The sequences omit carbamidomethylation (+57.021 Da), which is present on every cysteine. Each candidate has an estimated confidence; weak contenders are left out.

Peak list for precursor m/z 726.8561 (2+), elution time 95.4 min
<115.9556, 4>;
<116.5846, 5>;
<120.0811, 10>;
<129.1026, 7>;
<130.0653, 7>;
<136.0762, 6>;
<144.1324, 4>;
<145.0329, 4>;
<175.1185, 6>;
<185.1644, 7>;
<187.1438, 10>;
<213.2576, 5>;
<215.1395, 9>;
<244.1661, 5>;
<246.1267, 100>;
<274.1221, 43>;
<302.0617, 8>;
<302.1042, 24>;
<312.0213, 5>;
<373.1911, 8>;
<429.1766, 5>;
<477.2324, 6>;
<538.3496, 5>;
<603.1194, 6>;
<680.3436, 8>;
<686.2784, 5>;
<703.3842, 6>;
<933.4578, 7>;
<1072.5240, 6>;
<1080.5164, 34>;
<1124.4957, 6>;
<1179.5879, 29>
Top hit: CIVFDDLIDTGGK
Probability correct: 90%
Also possible: nothing close
PTMs: only the fixed ones; Calculated monoisotopic mass: 1451.6966 Da; Error: +0.7 ppm; Bond coverage: 4 of 12; Order not fixed by the main ion series: C1-I2, D5-I8, D9-K13
Labelled peaks: 120.0811 imm. F | 129.1026 y1-H2O | 246.1267 a2 | 274.1221 b2 | 373.1911 b3 | 477.2324 y5 | 933.4578 y9 | 1080.5164 y10 | 1179.5879 y11

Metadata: Proteins were proteolysed with trypsin. Note that the data were acquired on Q Exactive HF with HCD fragmentation.